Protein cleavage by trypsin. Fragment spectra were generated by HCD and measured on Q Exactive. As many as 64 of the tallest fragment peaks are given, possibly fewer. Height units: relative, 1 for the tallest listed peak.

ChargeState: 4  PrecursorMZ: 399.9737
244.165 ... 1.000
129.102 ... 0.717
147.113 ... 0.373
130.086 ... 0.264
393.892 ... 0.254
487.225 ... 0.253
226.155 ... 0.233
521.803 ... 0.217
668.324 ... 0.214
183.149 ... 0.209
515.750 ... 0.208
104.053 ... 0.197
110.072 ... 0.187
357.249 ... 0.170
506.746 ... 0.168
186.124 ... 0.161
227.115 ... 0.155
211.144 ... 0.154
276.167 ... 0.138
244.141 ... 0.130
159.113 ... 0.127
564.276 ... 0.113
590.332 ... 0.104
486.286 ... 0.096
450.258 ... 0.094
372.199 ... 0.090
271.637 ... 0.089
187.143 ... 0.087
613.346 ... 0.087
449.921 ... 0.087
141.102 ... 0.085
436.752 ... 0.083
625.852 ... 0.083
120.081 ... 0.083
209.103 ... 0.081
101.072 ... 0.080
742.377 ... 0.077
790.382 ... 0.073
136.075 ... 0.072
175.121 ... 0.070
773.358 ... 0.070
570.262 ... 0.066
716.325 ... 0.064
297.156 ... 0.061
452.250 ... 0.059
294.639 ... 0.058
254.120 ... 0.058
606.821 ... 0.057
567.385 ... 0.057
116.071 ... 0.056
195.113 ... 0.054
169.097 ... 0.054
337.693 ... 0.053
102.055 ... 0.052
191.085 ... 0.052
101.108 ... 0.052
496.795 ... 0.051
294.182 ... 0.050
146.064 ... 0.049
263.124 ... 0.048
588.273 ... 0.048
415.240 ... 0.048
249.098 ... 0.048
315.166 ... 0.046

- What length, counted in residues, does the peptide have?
  It has 14 residues.

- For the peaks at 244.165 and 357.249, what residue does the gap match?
  Here the gap is 113.084, a match for leucine or isoleucine (L/I) with its residue mass of 113.084.

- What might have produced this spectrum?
  SRQDTQGKEPIIPK [99%]

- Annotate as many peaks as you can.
  y1 (147.113), y2 (244.165), y3 (357.249), y5 (567.385), y11^2+ (613.346), b2 (244.141), b3 (372.199), b4 (487.225), b5 (588.273), b5^2+ (294.639), b6 (716.325), b7 (773.358), b9^2+ (515.750), b10^2+ (564.276), y1-H2O (129.102), y1-NH3 (130.086), y2-H2O (226.155), y9-NH3^2+ (496.795), b2-NH3 (227.115), b5-H2O (570.262), b9-H2O^2+ (506.746), internal-PI-CO (183.149), internal-GK (186.124), internal-PI (211.144), internal-GKE-H2O (297.156), internal-GKE (315.166), Imm-Q (101.072), Imm-K (101.108), Imm-E (102.055)

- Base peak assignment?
  mz=244.165; ion=y2; description=the last 2 residues (PK), charge 1+

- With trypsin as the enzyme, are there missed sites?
  Yes: after R2 and K8 (2 in all).